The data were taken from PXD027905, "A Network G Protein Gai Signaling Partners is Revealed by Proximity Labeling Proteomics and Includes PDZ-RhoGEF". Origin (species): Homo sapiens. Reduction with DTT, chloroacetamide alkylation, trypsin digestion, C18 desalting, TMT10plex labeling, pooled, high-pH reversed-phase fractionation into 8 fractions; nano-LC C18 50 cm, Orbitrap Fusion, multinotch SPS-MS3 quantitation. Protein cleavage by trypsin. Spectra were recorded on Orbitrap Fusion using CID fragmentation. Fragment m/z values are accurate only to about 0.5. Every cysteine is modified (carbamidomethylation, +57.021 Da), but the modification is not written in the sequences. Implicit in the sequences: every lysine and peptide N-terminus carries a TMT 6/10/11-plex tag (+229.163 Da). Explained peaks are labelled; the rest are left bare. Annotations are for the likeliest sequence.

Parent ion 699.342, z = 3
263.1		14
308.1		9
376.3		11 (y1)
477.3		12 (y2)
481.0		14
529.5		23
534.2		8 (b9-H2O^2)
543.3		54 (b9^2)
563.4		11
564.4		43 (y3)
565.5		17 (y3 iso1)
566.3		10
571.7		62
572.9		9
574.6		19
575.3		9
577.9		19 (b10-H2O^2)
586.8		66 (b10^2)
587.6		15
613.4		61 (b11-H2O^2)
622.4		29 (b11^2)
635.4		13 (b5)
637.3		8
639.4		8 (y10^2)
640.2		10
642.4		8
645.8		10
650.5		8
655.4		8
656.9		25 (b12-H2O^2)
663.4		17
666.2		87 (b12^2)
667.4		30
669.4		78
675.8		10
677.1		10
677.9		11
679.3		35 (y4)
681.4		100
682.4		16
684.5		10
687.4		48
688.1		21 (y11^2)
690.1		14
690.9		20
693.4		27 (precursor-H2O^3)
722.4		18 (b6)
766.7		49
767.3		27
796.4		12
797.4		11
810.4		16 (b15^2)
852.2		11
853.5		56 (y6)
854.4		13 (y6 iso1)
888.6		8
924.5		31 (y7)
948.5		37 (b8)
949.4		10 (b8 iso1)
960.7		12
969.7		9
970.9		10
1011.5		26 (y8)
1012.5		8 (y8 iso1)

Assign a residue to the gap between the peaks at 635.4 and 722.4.
The gap comes to 87.0. The residue that fits is serine (S), residue mass 87.0.

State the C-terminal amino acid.
K, lysine.

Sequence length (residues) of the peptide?
A total of 17 residues.

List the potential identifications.
GSSSSSPEHSASSDSTK - 0.99

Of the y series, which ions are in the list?
y1, y2, y3, y4, y6, y7, y8, y10 and y11.

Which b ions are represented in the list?
b5, b6, b8, b9, b10, b11, b12 and b15.